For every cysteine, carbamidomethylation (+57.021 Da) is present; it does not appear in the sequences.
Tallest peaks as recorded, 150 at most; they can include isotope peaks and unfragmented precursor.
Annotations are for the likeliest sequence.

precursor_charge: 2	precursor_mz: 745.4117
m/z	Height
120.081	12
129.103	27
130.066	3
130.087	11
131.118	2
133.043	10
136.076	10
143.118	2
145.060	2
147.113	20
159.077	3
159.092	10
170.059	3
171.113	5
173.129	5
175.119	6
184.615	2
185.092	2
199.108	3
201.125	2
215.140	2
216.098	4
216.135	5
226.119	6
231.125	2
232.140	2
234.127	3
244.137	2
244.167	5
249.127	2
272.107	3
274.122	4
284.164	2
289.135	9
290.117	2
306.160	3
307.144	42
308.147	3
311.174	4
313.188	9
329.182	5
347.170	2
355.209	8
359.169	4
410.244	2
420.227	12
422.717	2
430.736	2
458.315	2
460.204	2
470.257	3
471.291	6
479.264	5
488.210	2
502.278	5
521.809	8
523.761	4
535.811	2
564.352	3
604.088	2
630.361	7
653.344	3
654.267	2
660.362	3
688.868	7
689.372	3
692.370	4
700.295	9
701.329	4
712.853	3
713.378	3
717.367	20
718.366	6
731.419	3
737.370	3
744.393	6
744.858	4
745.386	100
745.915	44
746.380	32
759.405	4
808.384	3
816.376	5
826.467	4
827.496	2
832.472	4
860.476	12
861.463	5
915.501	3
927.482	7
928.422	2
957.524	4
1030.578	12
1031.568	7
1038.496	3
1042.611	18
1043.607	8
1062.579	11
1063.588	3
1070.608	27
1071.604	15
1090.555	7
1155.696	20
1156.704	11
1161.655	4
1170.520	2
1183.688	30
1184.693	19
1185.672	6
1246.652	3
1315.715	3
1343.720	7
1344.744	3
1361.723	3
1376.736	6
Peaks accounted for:
y1 147.113
y2 307.144
y3 420.227
y5 630.361
y6 759.405
y7 915.501
y8 1062.579
y9 1161.655
y11^2 660.362
y12 1376.736
y12^2 688.868
b2 171.113
b4 329.182
b7 731.419
b8 860.476
b8^2 430.736
b9 957.524
b9^2 479.264
b10 1070.608
b10^2 535.811
b11 1183.688
b12 1343.720
y1-H2O 129.103
y1-NH3 130.087
y2-H2O 289.135
y2-NH3 290.117
b4-H2O 311.174
b5-H2O 410.244
b9-H2O^2 470.257
a2 143.118
a8 832.472
a10 1042.611
a11 1155.696
a12 1315.715
internal GT 159.077
internal TV-CO 173.129
internal TV 201.125
internal GGT 216.098
internal LC 274.122
immonium F 120.081
immonium C(cam) 133.043
y2 iso1 308.147
y12^2 iso1 689.372
a10 iso1 1043.607
y8 iso1 1063.588
b10 iso1 1071.604
a11 iso1 1156.704
b11 iso1 1184.693
Interpretation: LGGTVFREPILCK
How sure: 99%
Other candidates: none
Mass error: -2.3 ppm | Share of listed intensity explained: 48% | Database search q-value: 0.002 | Measured neutral mass: 1488.809 Da | Order not fixed by the main ion series: G3-T4

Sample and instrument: Protein digestion was performed with trypsin. Note that the instrument was Q Exactive HF.